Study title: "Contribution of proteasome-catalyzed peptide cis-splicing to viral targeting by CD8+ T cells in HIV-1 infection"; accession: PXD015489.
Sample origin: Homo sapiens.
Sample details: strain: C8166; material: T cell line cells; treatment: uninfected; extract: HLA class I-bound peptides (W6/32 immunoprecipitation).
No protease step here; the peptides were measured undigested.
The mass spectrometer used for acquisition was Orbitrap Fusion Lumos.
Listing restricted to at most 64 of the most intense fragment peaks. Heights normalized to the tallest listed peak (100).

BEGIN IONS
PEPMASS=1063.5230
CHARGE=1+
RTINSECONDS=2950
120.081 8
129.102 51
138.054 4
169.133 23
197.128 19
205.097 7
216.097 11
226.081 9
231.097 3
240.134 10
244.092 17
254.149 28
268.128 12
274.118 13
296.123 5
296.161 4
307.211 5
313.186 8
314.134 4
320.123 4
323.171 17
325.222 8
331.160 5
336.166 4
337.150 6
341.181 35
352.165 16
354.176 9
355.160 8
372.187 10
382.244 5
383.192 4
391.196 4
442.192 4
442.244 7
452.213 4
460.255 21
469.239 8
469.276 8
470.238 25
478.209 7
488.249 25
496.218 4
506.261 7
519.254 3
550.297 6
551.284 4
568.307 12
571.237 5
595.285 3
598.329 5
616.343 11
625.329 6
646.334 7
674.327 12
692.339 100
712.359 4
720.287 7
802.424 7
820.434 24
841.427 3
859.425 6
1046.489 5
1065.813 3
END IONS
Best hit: NEKPVGSFW
Estimated confidence: 0.99
Not ruled out: none in contention
Modified residues: none | Elemental formula: C50H70N12O14 | Share of listed intensity explained: 53% | Protein's organism: Homo sapiens
Matched peaks:
120.081 imm. F
205.097 y1
216.097 a2
244.092 b2
254.149 int PVG
325.222 int KPV
341.181 int PVGS
352.165 y2
372.187 b3
382.244 int KPVG
391.196 int VGSF
452.213 b4-NH3
469.239 b4
478.209 y4-H2O
488.249 int PVGSF
496.218 y4
550.297 b5-H2O
551.284 b5-NH3
568.307 b5
595.285 y5
625.329 b6
674.327 y6-H2O
692.339 y6
712.359 b7
802.424 y7-H2O
820.434 y7
859.425 b8
1046.489 prec-NH3